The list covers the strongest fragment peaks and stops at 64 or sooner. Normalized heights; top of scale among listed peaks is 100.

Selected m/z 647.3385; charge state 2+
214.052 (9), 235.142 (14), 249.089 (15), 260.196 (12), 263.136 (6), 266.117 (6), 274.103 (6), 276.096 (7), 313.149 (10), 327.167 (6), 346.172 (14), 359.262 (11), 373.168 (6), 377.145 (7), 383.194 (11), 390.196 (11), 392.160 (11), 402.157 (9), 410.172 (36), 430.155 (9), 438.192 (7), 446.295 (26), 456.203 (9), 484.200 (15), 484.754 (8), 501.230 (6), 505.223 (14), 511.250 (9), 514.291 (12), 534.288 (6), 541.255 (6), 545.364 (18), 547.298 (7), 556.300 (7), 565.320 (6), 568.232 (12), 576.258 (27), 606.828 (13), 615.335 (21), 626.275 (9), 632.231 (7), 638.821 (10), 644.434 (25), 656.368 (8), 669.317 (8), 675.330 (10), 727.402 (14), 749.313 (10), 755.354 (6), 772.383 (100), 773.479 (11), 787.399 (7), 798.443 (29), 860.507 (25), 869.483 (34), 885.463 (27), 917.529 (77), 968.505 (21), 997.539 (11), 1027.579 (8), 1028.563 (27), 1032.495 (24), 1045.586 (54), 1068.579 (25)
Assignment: TM[+15.9949]QGSEVVSVLK
Match probability: 0.99
Molecular formula: C54H96N14O20S
From protein: Programmed cell death 6-interacting protein (Pdcd6ip, Q9WU78)
Protein positions: 542-553
Observed mass: 1292.662 Da
Order not fixed by the main ion series: T1-M2, L11-K12
Fragment ions:
ion	m/z
b_2	249.09
y_2	260.20
internal GSE	274.10
b_3-CH4SO	313.15
y_3	359.26
b_3	377.15
y_4	446.30
y_10-H2O(2+)	514.29
y_5	545.36
precursor-CH4SO(2+)	615.34
b_6-H2O	632.23
precursor-NH3(2+)	638.82
y_6	644.43
b_7	749.31
y_7	773.48
y_8	860.51
y_9	917.53
y_10-H2O	1027.58
y_10-NH3	1028.56
y_10	1045.59
Probably co-isolated: YVM[+15.9949]LPVADQDK (2+, m/z 647.82): y_3 390.20, b_3 410.17, y_4 505.22, y_5 576.26, y_6 675.33, y_7 772.38, y_8 885.46, y_9 1032.50

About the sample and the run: The sample derives from Mus musculus. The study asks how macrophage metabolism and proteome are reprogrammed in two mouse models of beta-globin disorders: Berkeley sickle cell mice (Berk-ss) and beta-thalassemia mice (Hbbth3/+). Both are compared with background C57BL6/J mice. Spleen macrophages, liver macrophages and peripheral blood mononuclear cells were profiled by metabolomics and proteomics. Recorded for this sample: material: spleen macrophages; health: beta-thalassemia; genotype: Hbbth3/+ (heterozygous beta1/beta2 globin deletion). Proteins were proteolysed with trypsin. Instrument = timsTOF Pro 2.